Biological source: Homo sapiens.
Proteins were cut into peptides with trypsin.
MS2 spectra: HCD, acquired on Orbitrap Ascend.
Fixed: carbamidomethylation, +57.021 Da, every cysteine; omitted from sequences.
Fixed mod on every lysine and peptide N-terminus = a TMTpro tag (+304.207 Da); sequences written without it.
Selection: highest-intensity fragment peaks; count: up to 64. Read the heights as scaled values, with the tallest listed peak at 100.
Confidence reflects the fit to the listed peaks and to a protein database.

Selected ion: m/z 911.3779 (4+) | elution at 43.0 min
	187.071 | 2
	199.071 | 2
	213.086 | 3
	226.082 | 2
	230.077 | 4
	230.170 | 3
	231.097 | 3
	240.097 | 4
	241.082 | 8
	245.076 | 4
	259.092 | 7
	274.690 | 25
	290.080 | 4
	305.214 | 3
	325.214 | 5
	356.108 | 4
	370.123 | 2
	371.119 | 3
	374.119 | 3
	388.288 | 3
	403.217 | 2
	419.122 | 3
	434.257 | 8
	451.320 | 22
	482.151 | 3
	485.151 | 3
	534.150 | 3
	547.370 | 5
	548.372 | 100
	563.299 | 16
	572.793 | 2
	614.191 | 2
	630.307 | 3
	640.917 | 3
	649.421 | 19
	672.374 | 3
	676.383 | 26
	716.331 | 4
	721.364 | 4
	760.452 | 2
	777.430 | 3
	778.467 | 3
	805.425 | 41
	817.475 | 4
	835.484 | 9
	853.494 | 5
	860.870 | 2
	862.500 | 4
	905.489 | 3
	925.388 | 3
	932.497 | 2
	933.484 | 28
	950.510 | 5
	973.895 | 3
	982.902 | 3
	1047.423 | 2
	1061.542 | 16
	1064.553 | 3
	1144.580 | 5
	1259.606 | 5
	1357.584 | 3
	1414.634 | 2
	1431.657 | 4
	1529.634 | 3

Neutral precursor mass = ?
3641.482 Da, where the mass equals 4 times (m/z − 1.00728).

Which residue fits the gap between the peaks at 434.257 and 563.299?
With a residue mass of 129.043, glutamate (E) matches the gap of 129.042.

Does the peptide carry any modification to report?
Yes. Mods: phosphorylation on T7.

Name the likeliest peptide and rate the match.
EELEQQT[+79.9663]DGDCEEDEEEENDGETPK
Assignment confidence: 99%

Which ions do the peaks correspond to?
451.320  y1
548.372  y2
274.690  y2 2+
649.421  y3
325.214  y3 2+
778.467  y4
835.484  y5
950.510  y6
1064.553  y7
434.257  b1
563.299  b2
676.383  b3
805.425  b4
933.484  b5
1061.542  b6
1357.584  b8
1529.634  b10
760.452  y4-H2O
817.475  y5-H2O
932.497  y6-H2O
1144.580  b7-H3PO4
1259.606  b8-H3PO4
1431.657  b10-H3PO4
777.430  a4
905.489  a5
187.071  int(GE)
213.086  int(ET-H2O)
230.077  int(ND)
231.097  int(ET)
241.082  int(EE-H2O)
245.076  int(ED)
259.092  int(EE)
290.080  int(CE)
356.108  int(EED-H2O)
374.119  int(EED)
419.122  int(CEE)
534.150  int(DCEE)
305.214  intact tag

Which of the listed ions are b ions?
b1, b2, b3, b4, b5, b6, b8 and b10.

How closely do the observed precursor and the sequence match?
Taking 911.3787 as the calculated m/z, the error equals -0.9 ppm.